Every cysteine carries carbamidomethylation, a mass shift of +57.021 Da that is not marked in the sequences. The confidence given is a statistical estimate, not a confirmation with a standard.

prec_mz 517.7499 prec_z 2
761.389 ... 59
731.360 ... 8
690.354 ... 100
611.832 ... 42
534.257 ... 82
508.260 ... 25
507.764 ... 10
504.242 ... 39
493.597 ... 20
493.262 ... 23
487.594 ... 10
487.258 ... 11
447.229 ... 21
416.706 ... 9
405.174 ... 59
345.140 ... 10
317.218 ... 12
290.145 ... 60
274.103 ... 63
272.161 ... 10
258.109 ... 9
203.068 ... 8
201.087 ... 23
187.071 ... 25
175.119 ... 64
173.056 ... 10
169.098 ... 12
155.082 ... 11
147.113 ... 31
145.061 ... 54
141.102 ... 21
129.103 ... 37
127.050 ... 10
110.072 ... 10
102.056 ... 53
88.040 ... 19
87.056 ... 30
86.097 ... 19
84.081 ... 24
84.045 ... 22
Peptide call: SGEAGVSNASR
Certainty: very strong
Modifications: none
Error: +6.2 ppm
Cleavages seen: 6 of 10
Source protein: PH-interacting protein (Phip, Q8VDD9)
Protein's organism: Mus musculus
Precursor neutral mass: 1033.485 Da
Assignments:
84.045: immonium E-H2O
87.056: immonium N
102.056: immonium E
127.050: b2-H2O
145.061: b2
175.119: y1
258.109: int. GEA
274.103: b3
345.140: b4
447.229: y4
534.257: y5
690.354: y7
761.389: y8

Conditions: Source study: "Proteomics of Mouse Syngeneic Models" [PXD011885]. Species sampled: Mus musculus. Experimental condition: strain: EMT6; tumor type: breast cancer; extract: membrane-enriched fraction. The digest was prepared with trypsin. Spectra from Q Exactive, fragmentation method HCD.